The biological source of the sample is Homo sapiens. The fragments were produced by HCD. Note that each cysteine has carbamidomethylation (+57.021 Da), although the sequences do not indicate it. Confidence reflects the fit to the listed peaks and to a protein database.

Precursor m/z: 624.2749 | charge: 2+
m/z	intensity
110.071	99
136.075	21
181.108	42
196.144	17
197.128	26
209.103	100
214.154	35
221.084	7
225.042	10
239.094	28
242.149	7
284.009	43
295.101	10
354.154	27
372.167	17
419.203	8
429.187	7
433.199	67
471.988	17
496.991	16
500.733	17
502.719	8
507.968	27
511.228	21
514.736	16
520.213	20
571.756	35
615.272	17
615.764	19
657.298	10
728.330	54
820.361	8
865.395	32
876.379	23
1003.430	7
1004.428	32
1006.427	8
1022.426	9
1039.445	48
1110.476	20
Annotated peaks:
520.21	y4
876.38	y8
1039.45	y9
1110.48	y10
209.10	b2
372.17	b3
429.19	b4
728.33	b7
865.40	b8
433.20	b8++
514.74	b9++
571.76	b10++
1022.43	y9-NH3
511.23	y9-H2O++
354.15	b3-H2O
181.11	a2
615.27	parent-H2O++
615.76	parent-NH3++
110.07	immonium H
136.08	immonium Y
Best candidate: HAYGLGEHYNS
Match probability: 99%
Modified residues: none
Formula: C55H74N16O18
Calculated monoisotopic mass: 1246.5367 Da
Mass error: -1.2 ppm
Source protein: Deubiquitinase OTUD6B (OTUD6B, Q8N6M0)
Location: 270-280
Protein's organism: Homo sapiens
Measured neutral mass: 1246.535 Da
Residues whose order the peaks leave open: L5-E7